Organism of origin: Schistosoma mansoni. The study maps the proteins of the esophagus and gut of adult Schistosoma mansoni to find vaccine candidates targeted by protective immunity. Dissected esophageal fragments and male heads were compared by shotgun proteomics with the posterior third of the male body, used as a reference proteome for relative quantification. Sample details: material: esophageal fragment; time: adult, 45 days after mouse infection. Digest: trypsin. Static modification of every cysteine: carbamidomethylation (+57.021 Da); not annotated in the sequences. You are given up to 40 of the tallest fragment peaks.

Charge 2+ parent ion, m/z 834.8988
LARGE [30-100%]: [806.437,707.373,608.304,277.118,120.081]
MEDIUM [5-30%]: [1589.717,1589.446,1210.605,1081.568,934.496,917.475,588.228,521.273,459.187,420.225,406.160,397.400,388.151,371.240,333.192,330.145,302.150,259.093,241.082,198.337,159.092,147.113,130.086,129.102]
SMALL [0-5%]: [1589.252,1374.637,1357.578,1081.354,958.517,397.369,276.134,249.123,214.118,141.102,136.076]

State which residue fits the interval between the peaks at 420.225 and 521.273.
Observed difference: 101.048. Matching residue: threonine (T). Residue mass: 101.048.

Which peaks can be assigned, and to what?
y1 147.113
y2 333.192
y3 420.225
y4 521.273
y5 608.304
y6 707.373
y7 806.437
y8 934.496
y9 1081.568
y10 1210.605
b3 330.145
b4 459.187
b5 588.228
y1-H2O 129.102
y1-NH3 130.086
y8-NH3 917.475
a3 302.150
EE-H2O internal 241.082
FE-CO internal 249.123
EE internal 259.093
FQ internal 276.134
FE internal 277.118
FEE-H2O internal 388.151
FEE internal 406.160
imm(F) 120.081
imm(W) 159.092

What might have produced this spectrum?
[Gln->pyro-Glu]-QAFEEFQVVSTSWK
Posterior probability: 99%